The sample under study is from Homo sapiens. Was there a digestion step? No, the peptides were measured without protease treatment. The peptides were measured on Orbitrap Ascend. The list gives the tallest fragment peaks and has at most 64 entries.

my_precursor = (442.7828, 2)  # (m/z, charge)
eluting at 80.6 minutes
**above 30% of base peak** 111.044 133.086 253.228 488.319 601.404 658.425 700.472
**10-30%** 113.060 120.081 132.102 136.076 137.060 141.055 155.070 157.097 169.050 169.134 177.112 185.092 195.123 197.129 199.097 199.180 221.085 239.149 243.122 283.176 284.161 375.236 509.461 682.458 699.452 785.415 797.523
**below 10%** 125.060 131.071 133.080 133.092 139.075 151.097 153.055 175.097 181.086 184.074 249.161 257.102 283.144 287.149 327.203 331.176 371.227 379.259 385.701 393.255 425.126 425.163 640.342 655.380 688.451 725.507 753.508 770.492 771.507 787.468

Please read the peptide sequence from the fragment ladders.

Precursor: m/z 442.7828; charge: 2+; neutral mass: 883.551 Da.

Reading the y ions from the C-terminus, with water plus a proton (19.018) as the start:
y1 132.102: +113.084 = L/I
y3 375.236: +243.134 = possibly D + K, or R + S (order not shown)
y4 488.319: +113.083 = L/I
y5 601.404: +113.085 = L/I
y6 700.472: +99.068 = V
y7 797.523: +97.051 = P
Step from the final y ion to the whole peptide (MH+): 87.04 = S

Reading the b ions from the N-terminus, with a proton (1.007) as the start:
b2 185.092: +184.085 = possibly P + S (order not shown)
b3 284.161: +99.069 = V

So far the sequence reads SPVLL<gap 243.134>L, with masses in place of the unread parts. L is written for L/I.

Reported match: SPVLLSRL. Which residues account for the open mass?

SR accounts for the 243.134 gap (calc. 243.133).
The whole peptide comes to 883.549 Da, against 883.551 measured.

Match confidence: 0.99
Peaks accounted for: 601.404 (y5); 700.472 (y6); 488.319 (y4); 157.097 (a2); 797.523 (y7); 284.161 (b3); 375.236 (y3); 185.092 (b2); 132.102 (y1); 682.458 (y6-H2O)